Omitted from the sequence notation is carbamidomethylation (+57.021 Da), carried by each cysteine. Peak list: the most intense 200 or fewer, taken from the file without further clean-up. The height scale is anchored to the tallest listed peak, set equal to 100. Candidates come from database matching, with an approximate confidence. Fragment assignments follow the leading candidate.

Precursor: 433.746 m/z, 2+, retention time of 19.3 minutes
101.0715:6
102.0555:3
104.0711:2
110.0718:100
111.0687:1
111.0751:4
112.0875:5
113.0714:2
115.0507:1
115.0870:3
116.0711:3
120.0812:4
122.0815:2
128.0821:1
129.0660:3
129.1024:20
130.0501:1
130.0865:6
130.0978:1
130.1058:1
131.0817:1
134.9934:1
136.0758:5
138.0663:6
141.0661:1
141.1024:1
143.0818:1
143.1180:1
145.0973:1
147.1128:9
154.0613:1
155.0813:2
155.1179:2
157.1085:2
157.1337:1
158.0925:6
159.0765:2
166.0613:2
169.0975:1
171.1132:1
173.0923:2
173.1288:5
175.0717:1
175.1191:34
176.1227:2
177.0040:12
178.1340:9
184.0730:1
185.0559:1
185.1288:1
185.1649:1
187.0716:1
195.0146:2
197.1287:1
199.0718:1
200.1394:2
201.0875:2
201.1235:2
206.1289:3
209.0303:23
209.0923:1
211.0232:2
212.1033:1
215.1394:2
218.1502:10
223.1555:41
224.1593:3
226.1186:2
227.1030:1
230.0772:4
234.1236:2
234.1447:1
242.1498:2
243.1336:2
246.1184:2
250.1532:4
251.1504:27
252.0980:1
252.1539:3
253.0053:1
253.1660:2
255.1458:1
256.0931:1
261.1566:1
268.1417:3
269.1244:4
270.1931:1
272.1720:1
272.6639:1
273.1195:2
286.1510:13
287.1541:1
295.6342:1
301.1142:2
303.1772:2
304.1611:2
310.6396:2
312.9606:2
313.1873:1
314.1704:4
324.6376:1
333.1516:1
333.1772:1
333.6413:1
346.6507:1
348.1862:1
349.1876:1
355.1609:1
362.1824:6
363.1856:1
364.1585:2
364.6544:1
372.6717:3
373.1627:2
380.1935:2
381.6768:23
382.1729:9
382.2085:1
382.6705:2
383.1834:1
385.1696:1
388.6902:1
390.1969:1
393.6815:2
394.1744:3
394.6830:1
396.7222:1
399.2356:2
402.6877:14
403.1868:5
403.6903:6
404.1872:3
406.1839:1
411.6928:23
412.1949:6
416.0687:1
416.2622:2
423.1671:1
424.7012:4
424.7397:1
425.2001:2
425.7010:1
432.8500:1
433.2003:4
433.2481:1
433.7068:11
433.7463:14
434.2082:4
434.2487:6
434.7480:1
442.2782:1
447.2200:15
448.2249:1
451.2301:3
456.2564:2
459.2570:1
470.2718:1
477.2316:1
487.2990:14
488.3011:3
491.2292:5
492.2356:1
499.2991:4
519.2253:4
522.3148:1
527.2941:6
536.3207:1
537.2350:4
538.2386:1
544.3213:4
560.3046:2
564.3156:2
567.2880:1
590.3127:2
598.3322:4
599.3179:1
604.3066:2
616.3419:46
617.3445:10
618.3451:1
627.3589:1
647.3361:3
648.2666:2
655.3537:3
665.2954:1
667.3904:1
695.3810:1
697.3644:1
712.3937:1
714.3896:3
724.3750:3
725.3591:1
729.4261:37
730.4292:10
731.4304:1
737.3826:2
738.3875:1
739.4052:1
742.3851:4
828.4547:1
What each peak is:
- y1 +R, 175.12
- y2 +Q, 303.18
- y3 +I, 416.26
- y4 +A, 487.30
- y5 +E, 616.34
- y6 +L, 729.43
- b2 +HL, 251.15
- b3 +E, 380.19
- b4 +A, 451.23
- b4++, 226.12
- b5 +I, 564.32
- y1-H2O, 157.11
- y1-NH3, 158.09
- y2-NH3, 286.15
- y3-NH3, 399.24
- y4-NH3, 470.27
- y5-H2O, 598.33
- y5-NH3, 599.32
- y6-NH3, 712.39
- b3-H2O, 362.18
- a2, 223.16
- a5, 536.32
- p-H2O++, 424.74
- p++, 433.75
- int AI-CO, 157.13
- int EA-CO, 173.09
- int AI, 185.13
- int EA, 201.09
- int LE-CO, 215.14
- int IQ, 242.15
- int LE, 243.13
- int AIQ, 313.19
- int LEA, 314.17
- Imm-Q, 101.07
- Imm-E, 102.06
- Imm-H, 110.07
- Imm-R-NH3, 112.09
- Imm-H iso1, 111.08
- y1 iso1, 176.12
- a2 iso1, 224.16
- b2 iso1, 252.15
- y2-NH3 iso1, 287.15
- b3-H2O iso1, 363.19
- p++ iso1, 434.25
- p++ iso2, 434.75
- y4 iso1, 488.30
- y5 iso1, 617.34
- y5 iso2, 618.35
- y6 iso1, 730.43
- y6 iso2, 731.43
Putative peptide: HLEAIQR 0.99
PTMs: none | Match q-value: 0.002 | Observed mass: 865.477 Da | Order not shown by the fragments: none

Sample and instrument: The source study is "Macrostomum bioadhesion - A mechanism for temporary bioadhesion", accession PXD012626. Sample organism: Macrostomum lignano. The sample: strain: DV1. For digestion, trypsin was used. Acquired on Q Exactive with HCD.